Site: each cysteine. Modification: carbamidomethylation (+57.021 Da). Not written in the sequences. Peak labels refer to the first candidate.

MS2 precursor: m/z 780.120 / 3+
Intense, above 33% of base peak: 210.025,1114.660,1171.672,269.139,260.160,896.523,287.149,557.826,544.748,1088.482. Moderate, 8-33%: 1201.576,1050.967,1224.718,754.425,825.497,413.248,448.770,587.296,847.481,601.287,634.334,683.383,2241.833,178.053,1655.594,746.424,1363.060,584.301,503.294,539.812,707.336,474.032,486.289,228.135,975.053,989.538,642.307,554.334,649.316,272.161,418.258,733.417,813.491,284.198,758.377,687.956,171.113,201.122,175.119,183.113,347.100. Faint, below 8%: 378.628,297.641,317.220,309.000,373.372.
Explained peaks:
317.220 → y3 +AVK
847.481 → y8
1114.660 → y11 +PGL
557.826 → y11^2+
1171.672 → y12 +G
825.497 → b8
413.248 → b8^2+
896.523 → b9 +A
448.770 → b9^2+
1224.718 → b13
746.424 → b16^2+ +PGL
201.122 → y4-NH3^2+
539.812 → b11-H2O^2+
228.135 → int. GVA
272.161 → int. AVT
584.301 → int. PGLTNT
Candidate: LRQSIGVAAVTAGPGLTNTITAVK
Est. probability: 90%
Formula: C102H180N30O32 | Calculated monoisotopic mass: 2337.3380 Da | Intensity explained: 35% | Backbone bonds with an ion: 6 of 23 | From protein: 2-hydroxyacyl-CoA lyase 2 (T26C12.1, O61856) | Protein's organism: Caenorhabditis elegans | Precursor neutral mass: 2337.338 Da | Order taken from the database: L1-A8, V10-A12, P14-L16, T17-T21, A22-K24

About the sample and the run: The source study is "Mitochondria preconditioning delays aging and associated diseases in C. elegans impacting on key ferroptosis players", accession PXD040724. Source species: Caenorhabditis elegans. Conditions of this sample: material: whole worms; extract: tryptic digest of worm lysate. Cleaved with trypsin. The experiment used Q Exactive as its mass spectrometer.